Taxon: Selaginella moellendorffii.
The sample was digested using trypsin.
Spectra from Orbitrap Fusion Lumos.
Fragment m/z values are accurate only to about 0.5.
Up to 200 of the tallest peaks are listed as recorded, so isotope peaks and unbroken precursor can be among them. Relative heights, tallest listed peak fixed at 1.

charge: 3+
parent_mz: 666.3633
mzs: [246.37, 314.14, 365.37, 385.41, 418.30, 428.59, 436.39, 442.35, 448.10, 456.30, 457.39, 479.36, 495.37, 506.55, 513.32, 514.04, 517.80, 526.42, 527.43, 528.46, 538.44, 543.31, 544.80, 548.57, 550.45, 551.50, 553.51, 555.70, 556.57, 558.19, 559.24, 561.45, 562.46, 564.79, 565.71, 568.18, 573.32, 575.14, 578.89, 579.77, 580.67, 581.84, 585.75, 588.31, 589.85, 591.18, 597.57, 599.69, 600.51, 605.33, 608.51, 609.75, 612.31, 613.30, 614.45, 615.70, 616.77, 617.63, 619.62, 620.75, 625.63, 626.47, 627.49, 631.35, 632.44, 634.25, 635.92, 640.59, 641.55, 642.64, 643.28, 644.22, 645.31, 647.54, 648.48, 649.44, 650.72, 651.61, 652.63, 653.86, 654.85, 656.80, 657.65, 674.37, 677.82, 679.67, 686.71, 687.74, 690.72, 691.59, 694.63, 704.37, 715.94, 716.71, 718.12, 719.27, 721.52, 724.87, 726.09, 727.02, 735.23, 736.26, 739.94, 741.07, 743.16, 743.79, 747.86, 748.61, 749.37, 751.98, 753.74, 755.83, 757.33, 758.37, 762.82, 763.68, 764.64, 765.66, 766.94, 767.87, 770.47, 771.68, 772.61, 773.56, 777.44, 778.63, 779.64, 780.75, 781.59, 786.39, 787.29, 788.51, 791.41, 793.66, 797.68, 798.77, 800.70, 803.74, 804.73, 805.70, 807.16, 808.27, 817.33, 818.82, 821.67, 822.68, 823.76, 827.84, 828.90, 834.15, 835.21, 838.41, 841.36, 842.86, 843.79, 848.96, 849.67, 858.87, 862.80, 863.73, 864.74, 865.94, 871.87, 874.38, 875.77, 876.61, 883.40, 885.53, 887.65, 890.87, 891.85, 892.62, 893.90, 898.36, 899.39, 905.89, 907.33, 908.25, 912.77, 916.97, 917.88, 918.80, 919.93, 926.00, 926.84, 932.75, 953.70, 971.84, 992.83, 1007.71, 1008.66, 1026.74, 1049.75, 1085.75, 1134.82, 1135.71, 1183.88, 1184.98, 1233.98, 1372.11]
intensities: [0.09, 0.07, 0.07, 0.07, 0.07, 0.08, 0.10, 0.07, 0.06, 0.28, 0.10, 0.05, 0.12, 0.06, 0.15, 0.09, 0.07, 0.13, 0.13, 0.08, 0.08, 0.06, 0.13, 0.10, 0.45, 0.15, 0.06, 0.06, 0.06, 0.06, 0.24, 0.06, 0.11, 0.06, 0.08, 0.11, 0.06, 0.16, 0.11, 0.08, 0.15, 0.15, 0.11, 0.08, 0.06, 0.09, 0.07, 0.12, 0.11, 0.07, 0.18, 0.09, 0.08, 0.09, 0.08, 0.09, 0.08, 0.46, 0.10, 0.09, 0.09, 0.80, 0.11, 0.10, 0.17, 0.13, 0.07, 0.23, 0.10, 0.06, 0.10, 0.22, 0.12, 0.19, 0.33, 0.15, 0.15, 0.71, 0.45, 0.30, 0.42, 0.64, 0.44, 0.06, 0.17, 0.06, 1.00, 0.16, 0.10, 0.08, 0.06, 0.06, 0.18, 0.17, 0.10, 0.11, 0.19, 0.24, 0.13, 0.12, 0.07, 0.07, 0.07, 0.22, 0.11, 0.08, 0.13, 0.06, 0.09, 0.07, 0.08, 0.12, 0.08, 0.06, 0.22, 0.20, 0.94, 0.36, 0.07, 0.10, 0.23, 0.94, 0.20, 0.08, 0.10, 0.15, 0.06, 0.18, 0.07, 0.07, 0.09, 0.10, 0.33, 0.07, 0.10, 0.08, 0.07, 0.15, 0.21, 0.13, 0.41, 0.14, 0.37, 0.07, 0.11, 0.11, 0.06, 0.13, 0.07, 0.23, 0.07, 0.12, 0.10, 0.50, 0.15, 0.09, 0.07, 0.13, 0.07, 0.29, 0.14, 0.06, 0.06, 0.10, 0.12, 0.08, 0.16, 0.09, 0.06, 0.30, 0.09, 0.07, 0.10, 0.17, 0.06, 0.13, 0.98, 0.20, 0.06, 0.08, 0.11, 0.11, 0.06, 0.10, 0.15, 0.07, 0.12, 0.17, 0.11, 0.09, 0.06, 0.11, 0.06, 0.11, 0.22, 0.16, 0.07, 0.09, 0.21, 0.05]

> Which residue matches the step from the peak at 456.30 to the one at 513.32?
Gap of 57.02 observed, consistent with residue mass 57.02 for glycine (G).

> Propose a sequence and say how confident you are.
AIEAAGIPFTYVITNAFAK 0.99

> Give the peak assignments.
365.37,y3+
436.39,y4+
550.45,y5+
651.61,y6+
764.64,y7+
863.73,y8+
1026.74,y9+
514.04,y9++
686.71,y12++
743.16,y13++
771.68,y14++
807.16,y15++
842.86,y16++
907.33,y17++
385.41,b4+
456.30,b5+
513.32,b6+
626.47,b7+
1134.82,b11+
568.18,b11++
617.63,b12++
817.33,b16++
890.87,b17++
608.51,b7-H2O+ or b12-H2O++
457.39,b5+ isotope
551.50,y5+ isotope
627.49,b7+ isotope
765.66,y7+ isotope
864.74,y8+ isotope
1135.71,b11+ isotope

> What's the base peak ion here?
It is y12++ at m/z 686.71: the last 12 residues (PFTYVITNAFAK), charge 2+.

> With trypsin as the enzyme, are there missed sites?
None were missed.

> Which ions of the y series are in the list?
y3, y4, y5, y6, y7, y8, y9, y12, y13, y14, y15, y16 and y17.

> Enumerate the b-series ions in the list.
b4, b5, b6, b7, b11, b12, b16 and b17.